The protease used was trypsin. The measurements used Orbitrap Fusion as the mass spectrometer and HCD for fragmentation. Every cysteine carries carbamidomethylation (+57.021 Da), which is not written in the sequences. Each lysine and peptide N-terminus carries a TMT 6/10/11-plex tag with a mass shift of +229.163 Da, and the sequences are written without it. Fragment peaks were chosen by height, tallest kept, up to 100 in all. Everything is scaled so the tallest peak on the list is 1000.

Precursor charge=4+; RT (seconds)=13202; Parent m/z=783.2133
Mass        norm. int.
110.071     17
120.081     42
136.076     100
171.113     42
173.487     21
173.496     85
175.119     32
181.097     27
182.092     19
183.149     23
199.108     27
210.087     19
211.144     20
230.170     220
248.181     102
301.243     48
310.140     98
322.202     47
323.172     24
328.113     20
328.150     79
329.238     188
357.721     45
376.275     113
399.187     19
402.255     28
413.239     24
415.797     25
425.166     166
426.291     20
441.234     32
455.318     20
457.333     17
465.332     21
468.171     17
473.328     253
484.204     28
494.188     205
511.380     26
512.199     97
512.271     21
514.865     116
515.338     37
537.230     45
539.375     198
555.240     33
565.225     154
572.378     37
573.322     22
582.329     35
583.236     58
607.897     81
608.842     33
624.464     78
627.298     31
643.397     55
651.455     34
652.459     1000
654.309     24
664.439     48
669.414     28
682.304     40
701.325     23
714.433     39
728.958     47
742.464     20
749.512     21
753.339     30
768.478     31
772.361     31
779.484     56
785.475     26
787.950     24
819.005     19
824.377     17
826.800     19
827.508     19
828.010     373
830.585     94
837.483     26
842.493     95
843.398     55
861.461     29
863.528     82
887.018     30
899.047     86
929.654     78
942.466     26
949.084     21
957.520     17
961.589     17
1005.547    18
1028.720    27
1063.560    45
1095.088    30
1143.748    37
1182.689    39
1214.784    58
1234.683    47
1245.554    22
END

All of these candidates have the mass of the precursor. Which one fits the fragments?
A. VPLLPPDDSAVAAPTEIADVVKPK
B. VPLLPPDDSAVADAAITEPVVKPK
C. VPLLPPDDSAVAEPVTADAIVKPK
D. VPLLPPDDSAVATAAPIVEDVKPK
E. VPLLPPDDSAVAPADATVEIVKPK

A. The matched b and y ions number 26 for A, 18 for B, 16 for C, 16 for D and 17 for E.

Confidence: 0.99
Assignments: 171.113 int. AV; 181.097 int. PT-H2O; 183.149 int. PL-CO; 199.108 int. PT; 211.144 int. PL; 230.170 whole tag; 301.243 a1; 310.140 int. PPD; 328.113 int. PDD; 328.150 int. PTE; 329.238 b1; 376.275 y1; 399.187 int. APTE; 415.797 y3++; 425.166 int. PPDD; 426.291 b2; 441.234 int. PTEI; 455.318 y2-H2O; 457.333 int. VK; 465.332 y4++; 473.328 y2; 511.380 a3; 512.199 int. PPDDS; 512.271 int. PTEIA; 514.865 y5++; 539.375 b3; 572.378 y6++; 583.236 int. PPDDSA; 607.897 y7++; 624.464 a4; 627.298 int. PTEIAD; 652.459 b4; 664.439 y8++; 728.958 y9++; 749.512 b5; 779.484 y10++; 819.005 y11-H2O++; 826.800 y20+++; 828.010 y11++; 830.585 y3; 863.528 y12++; 899.047 y13++; 929.654 y4; 961.589 b7; 1028.720 y5; 1143.748 y6; 1214.784 y7; 1234.683 b10
Probably co-isolated: TAIQAAGYPDKVVIGMDVAASEFYR/4 at m/z 783.42, with 175.119 y1; 402.255 b2; 515.338 b3; 643.397 b4; 701.325 y5; 714.433 b5; 772.361 y6; 785.475 b6; 842.493 b7; 843.398 y7; 942.466 y8; 1245.554 y11